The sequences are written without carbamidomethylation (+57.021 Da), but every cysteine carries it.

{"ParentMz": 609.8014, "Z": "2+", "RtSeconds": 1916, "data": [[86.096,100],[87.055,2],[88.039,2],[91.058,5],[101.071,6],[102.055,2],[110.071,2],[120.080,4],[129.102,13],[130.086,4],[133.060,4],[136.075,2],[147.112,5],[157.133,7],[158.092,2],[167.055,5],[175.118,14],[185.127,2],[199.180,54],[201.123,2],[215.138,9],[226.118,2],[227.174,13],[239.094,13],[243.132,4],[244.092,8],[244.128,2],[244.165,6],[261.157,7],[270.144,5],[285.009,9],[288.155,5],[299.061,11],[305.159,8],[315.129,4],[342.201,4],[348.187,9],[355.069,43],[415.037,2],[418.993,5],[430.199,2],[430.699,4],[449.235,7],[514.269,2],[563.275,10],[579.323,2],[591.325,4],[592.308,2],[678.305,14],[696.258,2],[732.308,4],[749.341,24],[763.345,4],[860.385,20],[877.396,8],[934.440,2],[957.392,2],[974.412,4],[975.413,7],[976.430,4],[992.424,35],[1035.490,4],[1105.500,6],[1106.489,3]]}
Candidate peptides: {"LLDQADNTSNK": "99%"}
Molecular formula: C49H83N15O21 | Calculated mass: 1217.5888 Da | Precursor mass error: -0.4 ppm | Share of listed intensity explained: 59% | Cleavages seen: 10 of 10 | Species: Mytilus edulis
Ion assignments: 86.096 [imm. L/I] | 87.055 [imm. N] | 88.039 [imm. D] | 101.071 [imm. Q] | 129.102 [y1-H2O] | 130.086 [y1-NH3] | 147.112 [y1] | 199.180 [a2] | 227.174 [b2] | 244.092 [int. DQ] | 244.128 [y2-NH3] | 261.157 [y2] | 315.129 [int. DQA] | 342.201 [b3] | 348.187 [y3] | 430.199 [y8-H2O²⁺] | 449.235 [y4] | 563.275 [y5] | 678.305 [y6] | 732.308 [y7-NH3] | 749.341 [y7] | 877.396 [y8] | 974.412 [y9-H2O] | 992.424 [y9] | 1105.500 [y10]

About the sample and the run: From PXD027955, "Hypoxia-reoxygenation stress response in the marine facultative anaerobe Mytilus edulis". The origin of the sample is Mytilus edulis. Sample details: material: digestive gland mitochondria; extract: phosphoprotein enrichment; treatment: normoxic control. The protease here was trypsin. Analysis was carried out on Q Exactive.